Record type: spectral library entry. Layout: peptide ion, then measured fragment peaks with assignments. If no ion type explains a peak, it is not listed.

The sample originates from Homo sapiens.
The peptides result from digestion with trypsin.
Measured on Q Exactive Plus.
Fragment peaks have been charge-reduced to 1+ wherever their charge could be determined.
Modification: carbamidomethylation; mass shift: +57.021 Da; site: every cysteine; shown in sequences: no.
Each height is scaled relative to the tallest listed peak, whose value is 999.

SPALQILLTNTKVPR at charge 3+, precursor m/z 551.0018
- 101.071   64 (Imm-Q)
- 141.102   57 (int PA-28)
- 157.097   414 (a_2)
- 157.133   104 (int AL-28)
- 169.097   97 (int PA)
- 175.119   54 (y_1)
- 185.092   388 (b_2)
- 185.128   54 (int AL)
- 199.180   45 (int IL-28)
- 214.154   94 (int LQ-28)
- 227.175   49 (int IL)
- 238.118   78 (b_3-18)
- 242.150   135 (int LQ)
- 256.128   612 (b_3)
- 272.171   175 (y_2)
- 282.180   41 (int PAL)
- 300.694   19 (y_5(2+))
- 313.186   90 (int ALQ)
- 341.218   107 (a_4)
- 355.233   91 (int LQI)
- 357.716   51 (y_6(2+))
- 369.212   145 (b_4)
- 371.239   126 (y_3)
- 410.237   47 (int PALQ)
- 468.316   22 (int LQIL)
- 479.259   31 (b_5-18)
- 497.272   73 (b_5)
- 499.335   77 (y_4)
- 523.324   23 (int PALQI)
- 600.382   92 (y_5)
- 610.354   66 (b_6)
- 714.424   174 (y_6)
- 723.432   46 (b_7)
- 782.476   29 (y_14(2+))
- 815.470   515 (y_7)
- 928.554   448 (y_8)
- 1041.640   596 (y_9)
- 1136.712   38 (y_10-18)
- 1154.723   608 (y_10)
- 1265.762   663 (y_11-17)
- 1282.781   646 (y_11)
- 1395.865   550 (y_12)
- 1466.902   555 (y_13)
- 1545.933   104 (y_14-18)
- 1563.956   999 (y_14)
- 1650.989   650 (p)
Posterior probability: 99%